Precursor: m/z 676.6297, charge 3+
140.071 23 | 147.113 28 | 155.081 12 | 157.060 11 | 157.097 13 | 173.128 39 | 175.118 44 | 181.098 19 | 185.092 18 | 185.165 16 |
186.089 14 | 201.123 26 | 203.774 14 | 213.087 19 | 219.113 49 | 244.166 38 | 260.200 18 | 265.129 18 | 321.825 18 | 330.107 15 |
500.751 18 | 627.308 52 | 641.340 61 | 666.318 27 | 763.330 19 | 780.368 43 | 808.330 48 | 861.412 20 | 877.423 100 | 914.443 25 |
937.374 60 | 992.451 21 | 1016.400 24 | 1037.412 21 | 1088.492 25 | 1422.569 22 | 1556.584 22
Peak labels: 175.118: y1 +R, 666.318: y5, 780.368: y6 +N, 877.423: y7 +P, 992.451: y8 +D, 808.330: b8, 937.374: b9 +E, 763.330: y6-NH3
Candidate: SGGGRYDDEVDPNSEQFR
How sure: probable
PTMs: none | Chemical formula: C83H122N26O34 | Error: +2.8 ppm | Explained intensity: 34% | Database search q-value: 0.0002 | Order not shown by the fragments: S1-D8, S14-F17

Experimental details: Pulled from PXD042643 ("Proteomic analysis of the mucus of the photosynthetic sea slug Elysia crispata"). Sample: Elysia crispata. The proteins had been digested by trypsin. Tandem mass spectra were obtained on Q Exactive by means of HCD fragmentation.